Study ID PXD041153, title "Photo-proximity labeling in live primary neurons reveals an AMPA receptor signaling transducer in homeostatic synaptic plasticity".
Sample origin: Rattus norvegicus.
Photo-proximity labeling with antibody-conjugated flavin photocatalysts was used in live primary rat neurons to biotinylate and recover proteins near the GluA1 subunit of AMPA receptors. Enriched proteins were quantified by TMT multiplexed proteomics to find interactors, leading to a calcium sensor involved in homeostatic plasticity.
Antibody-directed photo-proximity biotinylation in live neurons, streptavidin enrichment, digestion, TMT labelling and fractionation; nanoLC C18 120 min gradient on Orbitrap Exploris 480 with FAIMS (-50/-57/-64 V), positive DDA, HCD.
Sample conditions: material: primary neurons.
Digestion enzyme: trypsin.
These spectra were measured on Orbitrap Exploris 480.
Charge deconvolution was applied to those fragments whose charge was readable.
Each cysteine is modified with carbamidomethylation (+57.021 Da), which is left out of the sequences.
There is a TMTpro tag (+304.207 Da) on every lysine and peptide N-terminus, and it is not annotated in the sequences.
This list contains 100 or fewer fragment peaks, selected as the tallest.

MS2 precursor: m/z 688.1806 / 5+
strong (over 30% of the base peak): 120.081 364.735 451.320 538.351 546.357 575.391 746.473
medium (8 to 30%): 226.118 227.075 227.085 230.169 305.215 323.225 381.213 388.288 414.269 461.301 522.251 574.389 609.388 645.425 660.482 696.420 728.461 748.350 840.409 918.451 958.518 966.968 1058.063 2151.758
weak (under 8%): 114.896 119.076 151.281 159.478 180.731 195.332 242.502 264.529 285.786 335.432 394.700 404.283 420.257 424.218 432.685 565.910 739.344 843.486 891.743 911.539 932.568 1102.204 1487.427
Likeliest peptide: GAIVTVSSGSCCKPTPQLAAFSASK
Estimated confidence: very likely
Could also be: -
Mods: only the fixed ones
Molecular formula: C131[13C]21H253N33[15N]6O45S2
Calculated mass: 3435.8676 Da
Mass error: -0.3 ppm
Bonds covered: 10 of 24
Protein: Inactive hydroxysteroid dehydrogenase-like protein 1 (Hsdl1, Q4V8B7)
Protein positions: 198-222
Organism: Rattus norvegicus
Fragment annotation: 538.351 (y2), 546.357 (b3), 746.473 (b5), 451.320 (y1), 120.081 (immonium F), 645.425 (b4), 728.461 (b5-18), 958.518 (b13^2+), 696.420 (y4), 609.388 (y3), 305.215 (intact tag), 843.486 (y5), 932.568 (b7), 424.218 (int PTPQ)